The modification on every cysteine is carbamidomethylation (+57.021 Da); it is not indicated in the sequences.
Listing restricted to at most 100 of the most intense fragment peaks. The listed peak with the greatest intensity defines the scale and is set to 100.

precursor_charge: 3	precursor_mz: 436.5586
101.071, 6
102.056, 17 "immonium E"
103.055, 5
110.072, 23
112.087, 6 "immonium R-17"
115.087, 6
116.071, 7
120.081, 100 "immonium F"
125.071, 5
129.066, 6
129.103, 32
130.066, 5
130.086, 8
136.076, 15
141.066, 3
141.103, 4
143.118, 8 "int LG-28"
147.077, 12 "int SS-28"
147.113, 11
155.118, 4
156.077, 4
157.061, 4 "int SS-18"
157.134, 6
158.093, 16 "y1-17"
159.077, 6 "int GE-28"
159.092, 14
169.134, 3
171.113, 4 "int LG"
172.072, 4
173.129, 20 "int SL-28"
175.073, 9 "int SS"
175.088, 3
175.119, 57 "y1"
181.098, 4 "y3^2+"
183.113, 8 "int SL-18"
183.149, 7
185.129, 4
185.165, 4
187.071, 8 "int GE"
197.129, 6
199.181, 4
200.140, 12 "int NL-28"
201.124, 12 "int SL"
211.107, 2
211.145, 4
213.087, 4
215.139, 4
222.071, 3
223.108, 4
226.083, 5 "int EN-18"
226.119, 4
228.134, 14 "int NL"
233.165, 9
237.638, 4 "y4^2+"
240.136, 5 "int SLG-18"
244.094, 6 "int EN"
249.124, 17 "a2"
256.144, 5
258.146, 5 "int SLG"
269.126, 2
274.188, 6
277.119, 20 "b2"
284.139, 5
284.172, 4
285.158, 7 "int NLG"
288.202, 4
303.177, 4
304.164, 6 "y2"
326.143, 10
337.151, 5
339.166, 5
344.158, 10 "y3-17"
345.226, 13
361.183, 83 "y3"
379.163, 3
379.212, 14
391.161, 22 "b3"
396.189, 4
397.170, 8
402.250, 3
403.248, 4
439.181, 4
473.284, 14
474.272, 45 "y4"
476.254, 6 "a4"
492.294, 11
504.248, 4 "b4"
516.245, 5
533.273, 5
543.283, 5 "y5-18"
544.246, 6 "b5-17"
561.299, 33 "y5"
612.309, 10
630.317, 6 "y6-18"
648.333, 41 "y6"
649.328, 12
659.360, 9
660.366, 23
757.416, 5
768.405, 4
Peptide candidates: {"FENLGVSSLGER": "99%"}
Mods: none | Elemental formula: C56H90N16O20 | Precursor error: +1.7 ppm | Backbone bonds with an ion: 9 of 11 | Precursor neutral mass: 1306.654 Da

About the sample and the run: The biological material was derived from Homo sapiens. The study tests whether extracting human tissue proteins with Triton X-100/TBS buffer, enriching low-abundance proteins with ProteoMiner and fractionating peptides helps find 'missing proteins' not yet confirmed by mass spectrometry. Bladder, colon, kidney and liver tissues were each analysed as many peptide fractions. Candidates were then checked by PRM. Protease for the digest: trypsin. Precursor fragmentation: HCD.